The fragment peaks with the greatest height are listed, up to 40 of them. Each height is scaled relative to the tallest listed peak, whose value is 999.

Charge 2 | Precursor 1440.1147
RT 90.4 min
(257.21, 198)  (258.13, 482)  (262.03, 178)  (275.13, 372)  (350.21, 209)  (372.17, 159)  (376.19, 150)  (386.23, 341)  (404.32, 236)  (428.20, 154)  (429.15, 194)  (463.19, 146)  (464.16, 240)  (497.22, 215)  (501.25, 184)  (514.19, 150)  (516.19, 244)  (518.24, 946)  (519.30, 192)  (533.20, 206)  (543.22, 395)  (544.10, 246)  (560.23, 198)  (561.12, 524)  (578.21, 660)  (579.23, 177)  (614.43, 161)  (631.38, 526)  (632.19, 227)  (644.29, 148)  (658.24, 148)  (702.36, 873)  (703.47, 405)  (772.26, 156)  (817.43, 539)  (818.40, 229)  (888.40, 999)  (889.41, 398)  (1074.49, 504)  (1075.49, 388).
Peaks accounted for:
ion	m/z
y2-H2O+	257.21
y2-NH3+	258.13
y2+	275.13
b3+	350.21
y3-H2O+	386.23
y3+	404.32
b4+	464.16
y4-NH3+	501.25
y4+	518.24
y4+ M+1	519.30
b5-H2O+	560.23
b5-NH3+	561.12
b5+	578.21
b5+ M+1	579.23
y5-NH3+	614.43
y5+	631.38
y5+ M+1	632.19
b6-NH3+	658.24
y6+	702.36
y6+ M+1	703.47
y7+	817.43
y7+ M+1	818.40
y8+	888.40
y8+ M+1	889.41
y9+	1074.49
y9+ M+1	1075.49
Match: SDM(ox)NNPSDENTGALDDLWADALNEQK
Match confidence: high, 90%
Competing matches: none found
Mass error: -1.8 ppm; Matched intensity: 79%; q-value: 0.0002; Precursor neutral mass: 2878.215 Da

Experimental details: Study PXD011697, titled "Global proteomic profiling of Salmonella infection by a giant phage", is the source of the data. Sample details: organism: Salmonella enterica serovar Typhimurium; material: cells; medium: M9CA medium with glucose. Proteins were digested with trypsin. Instrument | Orbitrap Fusion Lumos. Fragment masses are of low resolution, good to about 0.5 m/z.